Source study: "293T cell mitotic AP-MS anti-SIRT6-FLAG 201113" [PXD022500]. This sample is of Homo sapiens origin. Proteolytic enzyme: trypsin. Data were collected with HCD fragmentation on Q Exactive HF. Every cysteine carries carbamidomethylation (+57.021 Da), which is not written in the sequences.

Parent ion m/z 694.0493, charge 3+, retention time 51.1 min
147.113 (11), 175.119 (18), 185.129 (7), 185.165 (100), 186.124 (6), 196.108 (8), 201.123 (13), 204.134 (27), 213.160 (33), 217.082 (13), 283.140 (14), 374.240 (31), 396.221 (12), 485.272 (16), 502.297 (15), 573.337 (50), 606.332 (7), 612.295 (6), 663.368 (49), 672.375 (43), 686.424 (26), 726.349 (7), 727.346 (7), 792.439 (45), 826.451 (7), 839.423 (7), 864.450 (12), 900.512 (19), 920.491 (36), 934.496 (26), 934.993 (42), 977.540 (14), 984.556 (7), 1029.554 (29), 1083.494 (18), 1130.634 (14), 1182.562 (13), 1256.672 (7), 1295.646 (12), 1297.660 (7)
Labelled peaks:
147.113: y1
204.134: y2
374.240: y4
502.297: y5
573.337: y6
686.424: y7
900.512: y9
1029.554: y10
1256.672: y12
826.451: y16 2+
934.496: y18 2+
213.160: b2
1295.646: b12
186.124: y2-H2O
485.272: y5-NH3
920.491: b9-H2O
185.165: a2
185.129: internal IA
201.123: internal IS
217.082: internal SE
283.140: internal N(-17.03)GK
396.221: internal LN(-17.03)GK
934.993: y18 2+ 13C
Peptide: VISELN(-17.03)GKNIEDVIAQGIGK (toss-up, 55%); else VISELNGKN(-17.03)IEDVIAQGIGK (long shot, 15%)
The fragments leave the site open.